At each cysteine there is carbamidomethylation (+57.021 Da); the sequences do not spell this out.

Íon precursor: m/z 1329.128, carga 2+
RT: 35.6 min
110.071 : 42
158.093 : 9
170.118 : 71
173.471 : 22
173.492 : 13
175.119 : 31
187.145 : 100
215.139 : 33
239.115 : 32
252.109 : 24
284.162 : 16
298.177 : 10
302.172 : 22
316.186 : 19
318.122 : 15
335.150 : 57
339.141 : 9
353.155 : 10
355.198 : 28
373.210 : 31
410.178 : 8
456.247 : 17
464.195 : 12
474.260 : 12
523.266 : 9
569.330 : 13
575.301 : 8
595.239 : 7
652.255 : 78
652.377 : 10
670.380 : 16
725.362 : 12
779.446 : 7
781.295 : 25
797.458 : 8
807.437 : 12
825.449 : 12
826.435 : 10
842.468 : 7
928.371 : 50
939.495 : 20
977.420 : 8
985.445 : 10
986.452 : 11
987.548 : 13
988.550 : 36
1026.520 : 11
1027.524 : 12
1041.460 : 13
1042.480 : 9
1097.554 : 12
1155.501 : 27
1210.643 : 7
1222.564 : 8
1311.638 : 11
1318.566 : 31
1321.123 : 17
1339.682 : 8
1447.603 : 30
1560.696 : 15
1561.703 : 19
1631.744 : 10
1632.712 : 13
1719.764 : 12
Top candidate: TISAK[hydroxyisobutyryl]THNSALEYNIFEGMECR
How sure: fairly confident
PTMs: hydroxyisobutyrylation on K5
Bonds covered: 19 of 21
Source protein: Dihydropyrimidinase-related protein 2 (Dpysl2, O08553)
Position in protein: 419-440
What each peak is: immonium H (110.07); y1-NH3 (158.09); y1 (175.12); a2 (187.15); b2 (215.14); internal TH (239.12); internal HN (252.11); b3-H2O (284.16); internal K[hydroxyisobutyryl]T-H2O (298.18); b3 (302.17); internal K[hydroxyisobutyryl]T (316.19); y2-NH3 (318.12); y2 (335.15); internal HNS (339.14); b4-H2O (355.20); b4 (373.21); internal HNSA (410.18); y3 (464.20); internal SAK[hydroxyisobutyryl]T (474.26); b5-H2O (569.33); y4 (595.24); y5 (652.26); b6-H2O (670.38); y6 (781.30); a7 (797.46); b7-H2O (807.44); b7 (825.45); y7 (928.37); b8 (939.50); y16^2+ (985.45); b9 (1026.52); b9 iso1 (1027.52); y8 (1041.46); b10 (1097.55); y9 (1155.50); b11 (1210.64); y10 (1318.57); b12 (1339.68); y11 (1447.60); y12 (1560.70); y12 iso1 (1561.70); y13 (1631.74)

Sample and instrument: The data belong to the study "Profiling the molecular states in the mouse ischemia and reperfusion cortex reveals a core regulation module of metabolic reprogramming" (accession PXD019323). Source species: Mus musculus. For digestion, trypsin was used. Which instrument and fragmentation? Q Exactive Plus and HCD.